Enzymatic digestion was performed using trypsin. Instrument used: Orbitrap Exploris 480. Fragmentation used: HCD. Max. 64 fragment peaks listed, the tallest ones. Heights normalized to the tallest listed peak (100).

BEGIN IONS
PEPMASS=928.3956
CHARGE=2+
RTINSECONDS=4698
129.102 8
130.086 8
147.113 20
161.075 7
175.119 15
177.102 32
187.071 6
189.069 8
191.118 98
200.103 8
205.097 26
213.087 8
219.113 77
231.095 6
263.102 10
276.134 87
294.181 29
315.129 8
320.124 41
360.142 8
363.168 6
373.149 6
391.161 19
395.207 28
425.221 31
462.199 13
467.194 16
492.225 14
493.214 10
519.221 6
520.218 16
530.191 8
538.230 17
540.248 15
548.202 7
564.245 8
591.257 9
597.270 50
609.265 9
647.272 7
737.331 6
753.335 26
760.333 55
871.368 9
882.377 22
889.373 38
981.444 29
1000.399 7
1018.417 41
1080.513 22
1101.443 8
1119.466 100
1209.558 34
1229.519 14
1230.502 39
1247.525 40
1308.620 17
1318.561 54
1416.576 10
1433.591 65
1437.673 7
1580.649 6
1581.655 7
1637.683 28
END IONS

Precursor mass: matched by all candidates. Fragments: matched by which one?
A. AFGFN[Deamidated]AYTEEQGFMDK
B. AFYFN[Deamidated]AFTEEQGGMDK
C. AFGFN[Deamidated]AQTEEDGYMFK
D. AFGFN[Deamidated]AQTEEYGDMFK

The answer is D. Ion types: b and y; matched: 12 for A, 3 for B, 17 for C and 19 for D.

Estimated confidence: very high, 99%
Peak assignments: y1-H2O = 129.102, y1-NH3 = 130.086, y1 = 147.113, int. FG-CO = 177.102, int. N[Deamidated]A = 187.071, a2 = 191.118, int. AQ = 200.103, int. FG = 205.097, b2 = 219.113, int. FN[Deamidated] = 263.102, b3 = 276.134, y2 = 294.181, int. N[Deamidated]AQ = 315.129, int. GFN[Deamidated] = 320.124, int. TEE = 360.142, int. GFN[Deamidated]A = 391.161, y3 = 425.221, int. FN[Deamidated]AQ = 462.199, int. FGFN[Deamidated] = 467.194, b5-H2O = 520.218, b5 = 538.230, y4 = 540.248, b6-H2O = 591.257, y5 = 597.270, b6 = 609.265, b7 = 737.331, y6 = 760.333, y7-H2O = 871.368, y7 = 889.373, y8-H2O = 1000.399, y8 = 1018.417, y9 = 1119.466, y10-H2O = 1229.519, y10-NH3 = 1230.502, y10 = 1247.525, y11 = 1318.561, y12 = 1433.591, y13 = 1580.649, y13 isotope = 1581.655, y14 = 1637.683